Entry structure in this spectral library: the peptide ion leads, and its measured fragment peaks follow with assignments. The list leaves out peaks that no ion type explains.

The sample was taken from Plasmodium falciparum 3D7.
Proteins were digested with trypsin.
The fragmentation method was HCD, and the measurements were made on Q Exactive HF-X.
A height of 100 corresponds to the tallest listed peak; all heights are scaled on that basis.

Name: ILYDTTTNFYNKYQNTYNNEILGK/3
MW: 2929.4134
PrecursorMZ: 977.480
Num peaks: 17
204.134 55 y2
227.176 100 b2
279.096 24 YD internal
317.219 56 y3
430.305 24 y4
787.433 19 y7
950.489 42 y8
1051.535 19 y9
1062.030 14 y17^2
1165.576 42 y10
1213.563 19 y20^2
1271.070 19 y21^2
1293.631 18 y11
1344.110 15 y22-17^2
1352.622 31 y22^2
1456.688 23 y12
1457.695 24 b12-17
Reliability: 99%

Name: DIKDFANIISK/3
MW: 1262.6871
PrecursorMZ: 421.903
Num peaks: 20
120.081 37 imm(F)
129.103 83 y1-18
130.087 19 y1-17
147.113 37 y1
200.140 23 NI-28 internal
201.124 90 a2
216.135 22 y2-18
228.135 19 NI internal
229.119 15 b2
234.145 100 y2
347.230 53 y3
391.198 8 KDF internal
472.241 13 b4
557.334 11 y5-17
574.356 16 y5
591.312 7 a5
619.313 32 b5
628.366 5 y6-17
690.345 7 b6
775.430 4 y7-17
Reliability: 99%

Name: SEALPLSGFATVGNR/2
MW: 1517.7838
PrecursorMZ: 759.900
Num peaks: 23
183.150 13 LP-28 internal
189.088 10 a2
211.145 12 LP internal
217.083 55 b2
288.120 95 b3
346.183 5 y3
373.208 5 a4
383.195 3 b4-18
401.203 5 b4
445.251 3 y4
546.302 8 y5
550.798 3 y11-18^2
559.800 12 y11^2
617.336 6 y6
764.395 4 y7
821.428 14 y8
908.458 26 y9
1021.536 7 y10
1100.581 3 y11-18
1101.573 5 y11-17
1118.599 100 y11
1231.680 2 y12
1302.701 2 y13
Reliability: 99%